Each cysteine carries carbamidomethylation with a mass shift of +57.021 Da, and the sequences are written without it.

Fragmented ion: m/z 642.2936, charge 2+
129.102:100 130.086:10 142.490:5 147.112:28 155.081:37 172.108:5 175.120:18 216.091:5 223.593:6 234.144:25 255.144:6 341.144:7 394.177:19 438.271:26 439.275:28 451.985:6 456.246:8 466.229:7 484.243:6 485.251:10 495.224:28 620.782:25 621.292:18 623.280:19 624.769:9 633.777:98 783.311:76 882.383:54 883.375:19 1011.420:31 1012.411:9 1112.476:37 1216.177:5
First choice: [Carbamyl]-KTEVCQTCSK (0.99)
PTMs: carbamylation on the N-terminus
Molecular formula: C49H86N16O20S2
Explained intensity: 69%
Cleavages seen: 9 of 9
From protein: Pre-mRNA-splicing factor RBM22 (RBM22, Q9NW64)
Residues: 67-76
Protein's organism: Homo sapiens
Measured neutral mass: 1282.573 Da
Order not shown by the fragments: none
Peak annotations: {"129.10": "y1-H2O", "633.78": "parent-NH3 2+", "783.31": "y6", "882.38": "y7", "1112.48": "y9", "1011.42": "y8", "147.11": "y1", "495.22": "y4", "234.14": "y2", "394.18": "y3", "623.28": "y5", "130.09": "y1-NH3", "484.24": "b4-NH3", "255.14": "b2-H2O", "172.11": "b1"}

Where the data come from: This one is from Homo sapiens. Recorded for this sample: material: cell line; strain: SNU119. Enzymatic digestion was performed using trypsin. Fragmentation used: HCD.